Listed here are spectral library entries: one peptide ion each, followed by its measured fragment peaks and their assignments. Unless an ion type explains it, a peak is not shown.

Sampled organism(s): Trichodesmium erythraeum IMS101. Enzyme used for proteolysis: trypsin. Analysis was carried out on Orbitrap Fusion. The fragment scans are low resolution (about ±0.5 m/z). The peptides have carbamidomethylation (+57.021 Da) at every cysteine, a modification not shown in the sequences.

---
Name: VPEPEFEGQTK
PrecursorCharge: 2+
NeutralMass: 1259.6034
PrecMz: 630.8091
mzs: [147.05, 169.12, 197.06, 230.17, 248.07, 308.08, 326.09, 433.15, 434.20, 468.17, 544.18, 562.25, 709.28, 710.26, 800.34, 820.30, 821.38, 838.32, 839.28, 917.32, 935.33, 1046.43, 1064.39, 1065.43, 1161.43]
intensities: [5, 12, 15, 3, 5, 4, 8, 19, 5, 35, 6, 10, 23, 8, 4, 5, 26, 15, 6, 10, 100, 14, 14, 7, 5]
annotation: ["y1", "a2", "b2", "y2-H2O", "y2", "b3-H2O", "b3", "y4", "y4+i", "y8(2+)", "y5-H2O", "y5", "y6", "y6+i", "a7", "y7-H2O", "y7-NH3", "y7", "y7+i", "y8-H2O", "y8", "y9-H2O", "y9", "y9+i", "y10"]
Match confidence: near certain

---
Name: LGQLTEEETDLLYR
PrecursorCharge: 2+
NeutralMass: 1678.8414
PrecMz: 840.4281
mzs: [136.01, 171.04, 175.06, 271.04, 282.03, 299.10, 338.16, 384.20, 412.14, 451.18, 455.21, 495.21, 513.19, 564.25, 662.26, 679.31, 680.33, 746.28, 780.33, 781.34, 891.34, 909.38, 910.37, 1021.43, 1038.42, 1149.44, 1167.44, 1168.43, 1268.46, 1269.47, 1381.61]
intensities: [6, 21, 23, 14, 5, 69, 21, 7, 11, 13, 5, 5, 6, 62, 7, 18, 11, 9, 29, 16, 8, 36, 24, 8, 54, 12, 64, 58, 100, 91, 23]
annotation: ["imm Y", "b2", "y1", "a3", "b3-NH3", "b3", "y2", "a4", "b4", "y3", "y7(2+)", "b5-H2O", "b5", "y4", "y5-NH3", "y5", "y5+i", "y12-H2O(2+)", "y6", "y6+i", "y7-H2O", "y7", "y7+i", "y8-NH3", "y8", "y9-H2O", "y9", "y9+i", "y10", "y10+i", "y11"]
Match confidence: near certain

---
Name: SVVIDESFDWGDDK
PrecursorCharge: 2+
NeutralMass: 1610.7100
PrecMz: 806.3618
mzs: [187.01, 261.94, 286.12, 376.99, 434.10, 607.23, 620.19, 621.19, 735.22, 882.36, 883.51, 1098.35, 1213.39, 1326.43, 1327.56]
intensities: [100, 27, 44, 21, 53, 24, 74, 24, 32, 44, 30, 25, 51, 37, 35]
annotation: ["b2", "y2", "b3", "y3", "y4", "y10(2+)", "y5", "y5+i", "y6", "y7", "y7+i", "y9", "y10", "y11", "y11+i"]
Match confidence: near certain

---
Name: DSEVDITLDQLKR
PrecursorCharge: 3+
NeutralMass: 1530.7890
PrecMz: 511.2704
mzs: [157.04, 175.11, 203.04, 286.14, 303.21, 314.09, 330.13, 332.08, 386.66, 399.22, 413.14, 416.23, 417.24, 431.11, 437.22, 493.72, 526.26, 527.29, 544.30, 545.31, 551.24, 601.26, 642.29, 659.31, 660.29, 665.34, 772.40, 773.41, 856.42, 873.42, 986.54, 987.46, 1101.55, 1102.53]
intensities: [8, 51, 15, 8, 7, 30, 18, 11, 8, 3, 3, 11, 2, 3, 29, 9, 3, 7, 44, 12, 17, 8, 6, 65, 21, 2, 63, 24, 8, 100, 15, 9, 21, 16]
annotation: ["y1-H2O", "y1", "b2", "y2-NH3", "y2", "b3-H2O", "b6(2+) or y5(2+)", "b3", "y6(2+)", "y3-NH3", "b4-H2O", "y3", "y3+i", "b4", "y7(2+) or b8(2+)", "y8(2+)", "y4-H2O", "y4-NH3", "y4", "y4+i", "y9(2+)", "y10(2+)", "y5-NH3", "y5", "y5+i", "y11(2+)", "y6", "y6+i", "y7-NH3", "y7", "y8", "y8+i", "y9", "y9+i"]
Match confidence: near certain